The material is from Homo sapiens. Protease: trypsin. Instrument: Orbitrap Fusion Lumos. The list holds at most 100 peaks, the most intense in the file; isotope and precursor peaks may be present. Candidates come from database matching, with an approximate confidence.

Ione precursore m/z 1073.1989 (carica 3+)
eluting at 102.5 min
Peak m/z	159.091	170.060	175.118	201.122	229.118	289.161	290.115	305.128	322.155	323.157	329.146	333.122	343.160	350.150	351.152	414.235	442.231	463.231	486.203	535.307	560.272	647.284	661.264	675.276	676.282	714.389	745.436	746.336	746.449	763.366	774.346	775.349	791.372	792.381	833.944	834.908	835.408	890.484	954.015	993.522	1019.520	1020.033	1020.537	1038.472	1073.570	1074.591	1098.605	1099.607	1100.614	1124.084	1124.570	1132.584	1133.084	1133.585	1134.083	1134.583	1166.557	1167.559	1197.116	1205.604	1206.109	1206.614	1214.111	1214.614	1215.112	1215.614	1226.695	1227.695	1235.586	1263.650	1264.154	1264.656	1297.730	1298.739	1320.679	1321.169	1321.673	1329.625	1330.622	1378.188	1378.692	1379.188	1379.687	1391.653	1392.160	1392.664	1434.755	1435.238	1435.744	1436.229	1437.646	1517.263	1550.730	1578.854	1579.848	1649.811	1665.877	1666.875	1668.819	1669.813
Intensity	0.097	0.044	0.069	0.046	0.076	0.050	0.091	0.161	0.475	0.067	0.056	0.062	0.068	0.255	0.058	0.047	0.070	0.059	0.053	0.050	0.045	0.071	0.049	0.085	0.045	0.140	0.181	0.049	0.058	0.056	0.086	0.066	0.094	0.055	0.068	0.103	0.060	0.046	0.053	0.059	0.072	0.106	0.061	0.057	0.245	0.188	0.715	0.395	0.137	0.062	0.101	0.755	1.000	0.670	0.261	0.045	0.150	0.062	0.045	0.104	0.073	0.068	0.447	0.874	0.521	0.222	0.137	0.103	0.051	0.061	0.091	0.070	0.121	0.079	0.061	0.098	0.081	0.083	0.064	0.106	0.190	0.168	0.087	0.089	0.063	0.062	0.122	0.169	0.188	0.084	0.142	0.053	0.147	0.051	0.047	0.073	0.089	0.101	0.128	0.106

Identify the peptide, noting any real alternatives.
WYLDNVYPEMQISGSHAKPQQPIFVNR - firm, 99%

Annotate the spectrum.
- immonium W, 159.091
- y1, 175.118
- internal IS, 201.122
- internal LD, 229.118
- y2, 289.161
- a2, 322.155
- a2 13C, 323.157
- internal DNV, 329.146
- internal LDN, 343.160
- b2, 350.150
- b2 13C, 351.152
- internal LDNV, 442.231
- b3, 463.231
- internal PEMQ, 486.203
- y4, 535.307
- b5-NH3, 675.276
- b5-NH3 13C, 676.282
- y6, 745.436
- b6-NH3, 774.346
- b6-NH3 13C, 775.349
- b6, 791.372
- b6 13C, 792.381
- y17 2+, 954.015
- y18 2+, 1019.520
- y9, 1098.605
- y9 13C, 1099.607
- y9 13C2, 1100.614
- y20-NH3 2+, 1124.084
- y20 2+, 1132.584
- y20 2+ 13C, 1133.084
- y20 2+ 13C2, 1133.585
- y20 2+ 13C3, 1134.083
- y21-NH3 2+, 1205.604
- y21-NH3 2+ 13C, 1206.109
- y21-NH3 2+ 13C2, 1206.614
- y21 2+, 1214.111
- y21 2+ 13C, 1214.614
- y21 2+ 13C2, 1215.112
- y21 2+ 13C3, 1215.614
- y10, 1226.695
- y10 13C, 1227.695
- y22 2+, 1263.650
- y22 2+ 13C, 1264.154
- y22 2+ 13C2, 1264.656
- y11, 1297.730
- y11 13C, 1298.739
- y23 2+, 1320.679
- y23 2+ 13C, 1321.169
- y23 2+ 13C2, 1321.673
- y24 2+, 1378.188
- y24 2+ 13C, 1378.692
- y24 2+ 13C2, 1379.188
- y24 2+ 13C3, 1379.687
- y14, 1578.854
- y14 13C, 1579.848
- y15, 1665.877
- y15 13C, 1666.875

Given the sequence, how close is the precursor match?
Using the theoretical m/z of 1073.2011, one obtains an error of -2.1 ppm.

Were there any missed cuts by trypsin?
There are none.

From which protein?
Polypeptide N-acetylgalactosaminyltransferase 11 (GALNT11, Q8NCW6), residues 446 to 472.